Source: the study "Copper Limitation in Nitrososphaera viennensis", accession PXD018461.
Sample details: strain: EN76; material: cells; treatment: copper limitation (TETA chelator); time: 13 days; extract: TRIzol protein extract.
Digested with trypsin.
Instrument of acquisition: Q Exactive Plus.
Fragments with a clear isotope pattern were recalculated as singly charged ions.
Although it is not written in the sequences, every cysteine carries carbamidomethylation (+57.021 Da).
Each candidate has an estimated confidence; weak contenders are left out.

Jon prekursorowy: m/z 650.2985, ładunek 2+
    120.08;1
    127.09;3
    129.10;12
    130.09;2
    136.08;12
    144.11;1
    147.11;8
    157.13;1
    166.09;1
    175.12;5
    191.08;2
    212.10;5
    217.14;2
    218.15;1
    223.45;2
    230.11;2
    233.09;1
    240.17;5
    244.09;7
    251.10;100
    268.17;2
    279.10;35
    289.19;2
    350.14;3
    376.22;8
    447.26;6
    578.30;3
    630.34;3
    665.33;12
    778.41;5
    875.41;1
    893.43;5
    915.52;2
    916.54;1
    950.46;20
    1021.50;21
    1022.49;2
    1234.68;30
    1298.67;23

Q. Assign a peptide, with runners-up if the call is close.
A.
1) DYAGDLSMASAAK [very high, 99%]

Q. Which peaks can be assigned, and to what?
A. 129.10 -> y1-H2O | 130.09 -> y1-NH3 | 136.08 -> immonium Y | 147.11 -> y1 | 212.10 -> internal ASA-H2O | 218.15 -> y2 | 230.11 -> internal ASA | 244.09 -> internal AGD | 251.10 -> a2 | 279.10 -> b2 | 289.19 -> y3 | 350.14 -> b3 | 376.22 -> y4 | 447.26 -> y5 | 578.30 -> y6 | 665.33 -> y7 | 778.41 -> y8 | 893.43 -> y9 | 950.46 -> y10 | 1021.50 -> y11

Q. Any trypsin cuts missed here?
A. Missed cleavages: none.

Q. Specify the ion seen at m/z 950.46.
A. The ion y10 accounts for m/z 950.46: the last 10 residues (GDLSMASAAK), charge 1+.

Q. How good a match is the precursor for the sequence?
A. Theoretical m/z 650.2979; mass error +0.9 ppm.